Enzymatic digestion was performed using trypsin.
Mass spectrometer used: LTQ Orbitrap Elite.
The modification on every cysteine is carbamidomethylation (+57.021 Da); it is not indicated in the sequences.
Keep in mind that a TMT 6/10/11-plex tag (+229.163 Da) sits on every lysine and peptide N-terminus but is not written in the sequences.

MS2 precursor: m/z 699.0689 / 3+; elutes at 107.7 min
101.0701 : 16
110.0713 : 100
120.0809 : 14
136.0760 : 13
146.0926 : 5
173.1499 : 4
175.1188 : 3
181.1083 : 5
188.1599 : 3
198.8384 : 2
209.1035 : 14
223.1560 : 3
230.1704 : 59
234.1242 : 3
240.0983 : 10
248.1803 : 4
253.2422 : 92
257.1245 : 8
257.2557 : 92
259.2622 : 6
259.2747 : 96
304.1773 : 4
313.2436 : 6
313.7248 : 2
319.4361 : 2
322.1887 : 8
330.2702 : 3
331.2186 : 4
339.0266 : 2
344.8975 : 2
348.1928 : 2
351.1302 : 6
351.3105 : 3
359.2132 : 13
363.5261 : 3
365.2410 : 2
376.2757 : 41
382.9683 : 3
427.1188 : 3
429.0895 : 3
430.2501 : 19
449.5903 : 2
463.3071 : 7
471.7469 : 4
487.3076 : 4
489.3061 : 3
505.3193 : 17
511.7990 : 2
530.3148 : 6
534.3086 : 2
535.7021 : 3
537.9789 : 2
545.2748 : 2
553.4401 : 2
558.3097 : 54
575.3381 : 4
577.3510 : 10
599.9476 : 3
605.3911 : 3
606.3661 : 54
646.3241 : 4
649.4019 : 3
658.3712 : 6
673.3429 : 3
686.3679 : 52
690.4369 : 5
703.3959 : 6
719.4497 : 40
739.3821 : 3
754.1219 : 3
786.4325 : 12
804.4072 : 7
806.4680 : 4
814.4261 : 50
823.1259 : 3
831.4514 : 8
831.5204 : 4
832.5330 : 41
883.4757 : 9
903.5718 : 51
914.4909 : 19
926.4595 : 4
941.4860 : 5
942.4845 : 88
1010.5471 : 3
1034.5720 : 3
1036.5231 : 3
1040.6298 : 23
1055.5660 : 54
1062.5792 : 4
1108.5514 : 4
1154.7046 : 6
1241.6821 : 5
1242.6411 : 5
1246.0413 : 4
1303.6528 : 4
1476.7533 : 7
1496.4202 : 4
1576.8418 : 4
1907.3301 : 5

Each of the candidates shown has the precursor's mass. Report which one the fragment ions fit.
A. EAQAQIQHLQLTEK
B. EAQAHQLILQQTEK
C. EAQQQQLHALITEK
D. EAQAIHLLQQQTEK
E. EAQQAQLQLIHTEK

Answer: C

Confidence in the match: near certain, 99%
Fragment annotation: 101.0701 = immonium Q, 110.0713 = immonium H, 181.1083 = internal HA-CO, 209.1035 = internal HA, 230.1704 = intact tag, 257.1245 = internal QQ, 322.1887 = internal LHA, 331.2186 = a1, 359.2132 = b1, 376.2757 = y1, 430.2501 = b2, 487.3076 = y2-H2O, 505.3193 = y2, 530.3148 = a3, 558.3097 = b3, 606.3661 = y3, 658.3712 = a4, 686.3679 = b4, 719.4497 = y4, 786.4325 = a5, 814.4261 = b5, 832.5330 = y5, 903.5718 = y6, 914.4909 = a6, 942.4845 = b6, 1040.6298 = y7, 1055.5660 = b7
Probably mixed in: EGETMIKDDHFASADINSK, 4+, precursor 699.62. Ions: 463.3071 = y2, 545.2748 = b3, 577.3510 = y3, 646.3241 = b4, 690.4369 = y4, 1034.5720 = y8